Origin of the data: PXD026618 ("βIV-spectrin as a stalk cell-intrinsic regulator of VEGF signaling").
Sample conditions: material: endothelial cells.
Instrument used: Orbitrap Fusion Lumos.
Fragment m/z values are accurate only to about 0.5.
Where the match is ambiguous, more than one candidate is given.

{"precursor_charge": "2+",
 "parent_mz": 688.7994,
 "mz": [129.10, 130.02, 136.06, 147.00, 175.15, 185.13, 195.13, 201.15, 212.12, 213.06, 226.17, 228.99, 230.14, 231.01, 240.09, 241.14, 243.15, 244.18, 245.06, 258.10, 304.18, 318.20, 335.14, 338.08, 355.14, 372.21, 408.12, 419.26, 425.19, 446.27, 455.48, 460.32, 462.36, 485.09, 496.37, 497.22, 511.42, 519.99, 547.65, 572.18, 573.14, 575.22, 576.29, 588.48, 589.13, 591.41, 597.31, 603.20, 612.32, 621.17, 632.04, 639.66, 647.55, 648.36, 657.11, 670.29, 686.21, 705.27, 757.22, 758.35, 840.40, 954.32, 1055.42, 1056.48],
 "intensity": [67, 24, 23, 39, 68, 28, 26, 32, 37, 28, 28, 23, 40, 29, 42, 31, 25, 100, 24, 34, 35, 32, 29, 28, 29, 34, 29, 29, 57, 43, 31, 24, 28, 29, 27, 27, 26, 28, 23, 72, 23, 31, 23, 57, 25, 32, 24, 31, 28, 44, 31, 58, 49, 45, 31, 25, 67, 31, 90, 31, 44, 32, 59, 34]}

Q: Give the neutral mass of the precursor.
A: With 1.00728 as the proton mass, (m/z − 1.00728) × 2 = 1375.584 Da.

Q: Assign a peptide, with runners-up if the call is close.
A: QETNM(ox)ANFSYR
Confidence: confident

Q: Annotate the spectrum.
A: y6 = 757.22, y4 = 572.18, y1 = 175.15, y5 = 686.21, y3 = 425.19, b2-H2O = 240.09, a2 = 230.14, b2 = 258.10, y6 13C = 758.35, y3-NH3 = 408.12, y2 = 338.08, y4 13C = 573.14, immonium Y = 136.06

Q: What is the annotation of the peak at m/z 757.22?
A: The peak at m/z 757.22 is the ion y6, which here means the last 6 residues (ANFSYR), charge 1+.

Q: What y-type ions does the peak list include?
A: y1, y2, y3, y4, y5 and y6.